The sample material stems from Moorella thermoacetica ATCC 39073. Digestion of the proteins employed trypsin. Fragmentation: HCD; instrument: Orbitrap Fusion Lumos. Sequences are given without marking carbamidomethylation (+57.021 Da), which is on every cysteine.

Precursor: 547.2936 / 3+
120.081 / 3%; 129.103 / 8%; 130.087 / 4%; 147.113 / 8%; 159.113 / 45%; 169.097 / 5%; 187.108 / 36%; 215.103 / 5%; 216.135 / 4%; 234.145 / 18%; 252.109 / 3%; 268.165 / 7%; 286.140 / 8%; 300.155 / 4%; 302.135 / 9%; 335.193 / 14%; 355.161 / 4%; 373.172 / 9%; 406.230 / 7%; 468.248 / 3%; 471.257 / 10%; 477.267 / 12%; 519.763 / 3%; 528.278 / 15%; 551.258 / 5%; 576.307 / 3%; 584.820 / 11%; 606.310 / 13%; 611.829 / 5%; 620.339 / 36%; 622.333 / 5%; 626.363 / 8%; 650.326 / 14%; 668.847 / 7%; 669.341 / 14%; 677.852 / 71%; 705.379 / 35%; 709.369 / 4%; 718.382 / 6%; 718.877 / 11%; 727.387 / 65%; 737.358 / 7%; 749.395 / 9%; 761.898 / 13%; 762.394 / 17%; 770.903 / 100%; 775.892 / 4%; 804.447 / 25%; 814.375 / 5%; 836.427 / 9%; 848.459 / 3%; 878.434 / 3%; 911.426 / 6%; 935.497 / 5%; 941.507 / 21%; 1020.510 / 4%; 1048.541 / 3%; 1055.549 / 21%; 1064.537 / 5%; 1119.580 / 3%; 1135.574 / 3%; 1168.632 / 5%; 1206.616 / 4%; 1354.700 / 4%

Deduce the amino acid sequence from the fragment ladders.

Precursor record: m/z 547.2936 | charge 3+ | neutral mass 1638.859 Da.

y ladder (C-terminus first), start = water + proton (19.018):
y1 147.113: +128.095 = K
y2 234.145: +87.032 = S
y3 335.193: +101.048 = T
y4 406.230: +71.037 = A
y5 477.267: +71.037 = A
y6 606.310: +129.043 = E
y7 705.379: +99.069 = V
y8 804.447: +99.068 = V
y9 941.507: +137.060 = H
y10 1055.549: +114.042 = N
y11 1168.632: +113.083 = L/I
y(n) 1354.700: +186.068 = maybe W, or A + D, or E + G; order not shown
From the last y ion to the intact peptide (MH+): 285.17 = maybe V + W; order not shown

b ladder (N-terminus first), start = proton (1.007):
b2 187.108: +186.101 = maybe S + V; order not shown
b(n) 836.427: +649.319 = a stretch that the mass alone does not identify
b(n) 935.497: +99.070 = V

Between the cleavages of b 187.108 and y 1354.700, by the precursor mass: 99.07 = V

That gives <gap 186.101>V<gap 186.068>LNHVVEAATSK; these steps do not settle the rest. Read L as L or I.

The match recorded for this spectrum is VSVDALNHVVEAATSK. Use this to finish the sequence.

186.101 = VS (calculated 186.100)
186.068 = DA (calculated 186.064)
The whole peptide comes to 1638.858 Da, against 1638.859 measured.

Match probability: 99%
Assigned peaks:
- y1-H2O, 129.103
- y1-NH3, 130.087
- y1, 147.113
- a2, 159.113
- b2-H2O, 169.097
- b2, 187.108
- int VD, 215.103
- y2-H2O, 216.135
- y2, 234.145
- int NH, 252.109
- b3-H2O, 268.165
- int VDA, 286.140
- int DAL, 300.155
- int SVD, 302.135
- y3, 335.193
- int SVDA, 373.172
- y4, 406.230
- b9²⁺, 468.248
- y9²⁺, 471.257
- y5, 477.267
- y10-NH3²⁺, 519.763
- y10²⁺, 528.278
- y11-NH3²⁺, 576.307
- y11²⁺, 584.820
- y6, 606.310
- y12-NH3²⁺, 611.829
- y12²⁺, 620.339
- y13-H2O²⁺, 668.847
- y13-NH3²⁺, 669.341
- y13²⁺, 677.852
- y7, 705.379
- y14-H2O²⁺, 718.382
- y14-NH3²⁺, 718.877
- y14²⁺, 727.387
- y15-H2O²⁺, 761.898
- y15-NH3²⁺, 762.394
- y15²⁺, 770.903
- y8, 804.447
- b8, 836.427
- b9, 935.497
- y9, 941.507
- y10, 1055.549
- y11, 1168.632
- y13, 1354.700